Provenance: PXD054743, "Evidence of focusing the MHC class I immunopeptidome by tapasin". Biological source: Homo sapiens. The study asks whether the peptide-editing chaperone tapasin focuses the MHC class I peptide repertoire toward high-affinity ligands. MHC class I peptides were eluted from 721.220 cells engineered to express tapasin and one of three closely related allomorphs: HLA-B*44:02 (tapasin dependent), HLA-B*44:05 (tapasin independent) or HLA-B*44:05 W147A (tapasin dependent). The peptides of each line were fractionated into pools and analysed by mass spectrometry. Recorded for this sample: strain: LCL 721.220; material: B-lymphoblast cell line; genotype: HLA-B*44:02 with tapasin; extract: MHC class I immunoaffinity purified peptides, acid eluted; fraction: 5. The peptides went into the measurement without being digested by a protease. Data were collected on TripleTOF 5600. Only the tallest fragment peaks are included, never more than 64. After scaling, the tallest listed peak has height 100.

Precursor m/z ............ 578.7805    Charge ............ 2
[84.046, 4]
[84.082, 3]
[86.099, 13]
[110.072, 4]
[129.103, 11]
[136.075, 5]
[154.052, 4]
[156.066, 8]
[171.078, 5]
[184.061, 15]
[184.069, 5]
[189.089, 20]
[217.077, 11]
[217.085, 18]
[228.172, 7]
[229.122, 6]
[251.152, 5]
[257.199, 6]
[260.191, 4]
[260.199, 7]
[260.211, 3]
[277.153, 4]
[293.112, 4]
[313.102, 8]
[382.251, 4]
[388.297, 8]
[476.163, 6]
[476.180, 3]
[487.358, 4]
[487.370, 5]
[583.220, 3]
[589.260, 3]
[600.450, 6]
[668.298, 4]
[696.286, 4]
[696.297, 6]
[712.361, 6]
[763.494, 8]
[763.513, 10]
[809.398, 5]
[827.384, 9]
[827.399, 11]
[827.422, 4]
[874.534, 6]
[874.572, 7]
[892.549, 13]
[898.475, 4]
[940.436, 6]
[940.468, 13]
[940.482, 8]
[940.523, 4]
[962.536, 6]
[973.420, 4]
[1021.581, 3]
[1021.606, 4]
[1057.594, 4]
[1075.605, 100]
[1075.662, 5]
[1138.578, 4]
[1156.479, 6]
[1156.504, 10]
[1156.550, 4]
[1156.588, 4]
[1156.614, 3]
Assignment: SELDSNEHLL, probability 90%
Share of listed intensity explained: 18%; Bond coverage: 4 of 9; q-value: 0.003; Measured neutral mass: 1155.546 Da; Order taken from the database: S1-E2, S5-E7, H8-L10
Assignments:
  382.251 y3+
  712.361 y6+
  827.384 y7+
  940.468 y8+
  217.085 b2+
  189.089 a2+
  1156.550 prec+
  86.099 Imm-L/I
  110.072 Imm-H